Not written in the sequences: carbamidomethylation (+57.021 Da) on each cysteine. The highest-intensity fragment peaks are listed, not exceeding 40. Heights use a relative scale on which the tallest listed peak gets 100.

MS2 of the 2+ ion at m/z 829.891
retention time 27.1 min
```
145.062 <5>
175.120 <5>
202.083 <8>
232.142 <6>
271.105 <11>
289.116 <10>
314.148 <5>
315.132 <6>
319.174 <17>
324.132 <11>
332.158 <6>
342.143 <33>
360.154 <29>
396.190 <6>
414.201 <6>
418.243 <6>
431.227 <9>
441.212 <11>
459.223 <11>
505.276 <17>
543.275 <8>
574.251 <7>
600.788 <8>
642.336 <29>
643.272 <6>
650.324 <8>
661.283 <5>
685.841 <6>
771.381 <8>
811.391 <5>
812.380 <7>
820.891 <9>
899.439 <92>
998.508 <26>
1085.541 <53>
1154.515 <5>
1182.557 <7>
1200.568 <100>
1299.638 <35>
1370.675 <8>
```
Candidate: SGGSAVDSVAGEHSVSGR [almost certain]
Molecular formula: C65H107N23O28 | Calculated mass: 1657.7656 Da | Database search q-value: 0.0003 | Residues the ladder does not order: S1-G2, A10-G11
Fragment annotation: y1 at 175.12, y2 at 232.14, y3 at 319.17, y4 at 418.24, y5 at 505.28, y6 at 642.34, y7 at 771.38, y9 at 899.44, y10 at 998.51, y11 at 1085.54, y11++ at 543.28, y12 at 1200.57, y12++ at 600.79, y13 at 1299.64, y13++ at 650.32, y14 at 1370.68, y14++ at 685.84, b2 at 145.06, b3 at 202.08, b4 at 289.12, b5 at 360.15, b6 at 459.22, b7 at 574.25, b8 at 661.28, b13 at 1154.52, y12-H2O at 1182.56, b4-H2O at 271.11, b5-H2O at 342.14, b6-H2O at 441.21, b8-H2O at 643.27, a5 at 332.16, a6 at 431.23, precursor-H2O++ at 820.89, internal-GEH at 324.13

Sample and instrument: Protease for the digest: trypsin. Precursors were fragmented using HCD; instrument: Orbitrap Exploris 480.